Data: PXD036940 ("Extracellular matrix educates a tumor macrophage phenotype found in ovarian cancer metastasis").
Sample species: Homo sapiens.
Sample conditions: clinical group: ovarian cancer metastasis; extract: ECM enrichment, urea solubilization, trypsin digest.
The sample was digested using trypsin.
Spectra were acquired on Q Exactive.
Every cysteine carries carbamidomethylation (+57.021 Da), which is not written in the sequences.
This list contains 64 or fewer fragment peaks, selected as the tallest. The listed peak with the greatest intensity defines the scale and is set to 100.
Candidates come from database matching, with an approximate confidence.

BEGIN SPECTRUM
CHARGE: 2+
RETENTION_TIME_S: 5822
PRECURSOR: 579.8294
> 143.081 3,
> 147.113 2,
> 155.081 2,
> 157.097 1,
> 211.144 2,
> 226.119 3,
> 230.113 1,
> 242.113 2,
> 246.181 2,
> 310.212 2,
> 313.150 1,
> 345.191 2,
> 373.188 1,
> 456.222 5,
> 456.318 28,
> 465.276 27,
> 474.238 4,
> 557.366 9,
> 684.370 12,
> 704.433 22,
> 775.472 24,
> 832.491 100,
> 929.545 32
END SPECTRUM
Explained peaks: y1 +K (147.113), y2 +V (246.181), y4 +PL (456.318), y5 +T (557.366), y6 +F (704.433), y7 +A (775.472), y8 +G (832.491), y9 +P (929.545), y9^2+ (465.276), b1 +(+43.01)-V (143.081), b2 +S (230.113), internal PG (155.081), internal PL (211.144), internal PGA (226.119), internal SPG (242.113), internal PLV (310.212), internal SPGA (313.150), internal PGAF (373.188), internal PGAFT (474.238)
Peptide candidates: {"(+43.01)-VSPGAFTPLVK": "85%"}
Mods: carbamylation on the N-terminus
Matched intensity: 93%
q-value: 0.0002
Neutral mass: 1157.644 Da
Order not fixed by the main ion series: P8-L9